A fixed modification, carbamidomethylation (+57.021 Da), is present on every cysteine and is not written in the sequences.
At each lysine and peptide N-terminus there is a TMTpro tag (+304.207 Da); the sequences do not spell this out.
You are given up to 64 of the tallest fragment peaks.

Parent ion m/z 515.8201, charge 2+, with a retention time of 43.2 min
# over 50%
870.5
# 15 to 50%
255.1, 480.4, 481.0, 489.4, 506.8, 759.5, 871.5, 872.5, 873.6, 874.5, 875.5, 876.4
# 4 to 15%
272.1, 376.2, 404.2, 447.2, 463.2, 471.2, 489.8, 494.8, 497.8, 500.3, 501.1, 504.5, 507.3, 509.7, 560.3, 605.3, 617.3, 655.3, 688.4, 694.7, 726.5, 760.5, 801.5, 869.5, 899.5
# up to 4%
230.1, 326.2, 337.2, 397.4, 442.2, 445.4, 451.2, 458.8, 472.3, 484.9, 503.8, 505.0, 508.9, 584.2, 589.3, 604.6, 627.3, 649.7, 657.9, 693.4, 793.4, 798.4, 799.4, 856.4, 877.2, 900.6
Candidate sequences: {"ALAQAPR": "70%", "LAAQAPR": "15%", "VGQVAPR": "10%"}
Another sequence also explains some of the peaks.
Fragment matches, taking the likeliest candidate: {"255.1": "y2-NH3", "272.1": "y2", "326.2": "y3-NH3", "376.2": "b1", "489.4": "b2", "506.8": "precursor-H2O++", "560.3": "b3", "655.3": "y6", "688.4": "b4", "759.5": "b5", "760.5": "b5 M+1"}

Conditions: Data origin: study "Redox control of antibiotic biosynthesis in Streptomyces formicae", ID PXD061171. Biological source: Streptomyces formicae. Sample conditions: material: whole-cell biomass; medium: SFM agar; time: 5 days growth. Peptides were generated by digestion with trypsin. Which instrument and fragmentation? Orbitrap Eclipse and CID. Fragment masses are of low resolution, good to about 0.5 m/z.